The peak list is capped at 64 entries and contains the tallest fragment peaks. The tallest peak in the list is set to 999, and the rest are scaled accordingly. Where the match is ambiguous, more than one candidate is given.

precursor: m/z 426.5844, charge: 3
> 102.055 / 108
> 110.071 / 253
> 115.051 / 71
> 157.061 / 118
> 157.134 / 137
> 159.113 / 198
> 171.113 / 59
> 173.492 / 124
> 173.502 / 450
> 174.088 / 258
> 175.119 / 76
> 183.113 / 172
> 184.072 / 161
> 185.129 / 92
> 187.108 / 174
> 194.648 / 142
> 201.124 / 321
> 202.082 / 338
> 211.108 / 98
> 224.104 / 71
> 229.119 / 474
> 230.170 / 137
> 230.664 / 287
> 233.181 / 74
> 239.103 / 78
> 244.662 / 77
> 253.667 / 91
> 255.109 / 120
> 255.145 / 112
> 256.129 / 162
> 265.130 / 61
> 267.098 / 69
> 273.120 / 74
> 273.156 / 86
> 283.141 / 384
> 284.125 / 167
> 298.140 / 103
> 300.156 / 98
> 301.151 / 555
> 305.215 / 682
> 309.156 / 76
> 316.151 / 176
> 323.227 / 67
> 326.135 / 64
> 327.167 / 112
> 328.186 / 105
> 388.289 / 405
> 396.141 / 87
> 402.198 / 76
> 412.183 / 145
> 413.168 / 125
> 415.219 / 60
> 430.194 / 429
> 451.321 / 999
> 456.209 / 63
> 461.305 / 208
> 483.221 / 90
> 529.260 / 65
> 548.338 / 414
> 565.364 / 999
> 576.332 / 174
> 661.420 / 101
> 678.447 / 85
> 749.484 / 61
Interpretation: NSVEVALNK[TMTpro]
Estimated confidence: very strong
Next best: none found
Elemental formula: C49[13C]7H97N13[15N]2O18
Precursor mass error: +0.2 ppm
Matched intensity: 67%
Bond coverage: 7 of 8
Source protein: Tyrosine--tRNA ligase, cytoplasmic (Yars1, Q91WQ3)
Neutral mass: 1276.731 Da
Labelled peaks:
y1	451.321
y2	565.364
y3	678.447
y4	749.484
b2	202.082
b3	301.151
b4	430.194
b5	529.260
y2-NH3	548.338
y3-NH3	661.420
b2-H2O	184.072
b3-H2O	283.141
b3-NH3	284.125
b4-H2O	412.183
b4-NH3	413.168
a2	174.088
a3	273.156
a4	402.198
internal AL-CO	157.134
internal SV-CO	159.113
internal VA	171.113
internal AL	185.129
internal SV	187.108
internal VE-CO	201.124
internal VE-H2O	211.108
internal VE	229.119
internal SVE-H2O	298.140
internal EVA	300.156
internal SVE	316.151
internal VEV	328.186
internal SVEV	415.219
immonium E	102.055
whole tag	305.215

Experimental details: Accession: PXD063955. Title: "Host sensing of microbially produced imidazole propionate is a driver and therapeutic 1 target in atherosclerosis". The biological material was derived from Mus musculus. Digestion: trypsin. Spectra were acquired by HCD fragmentation; the instrument was Orbitrap Fusion.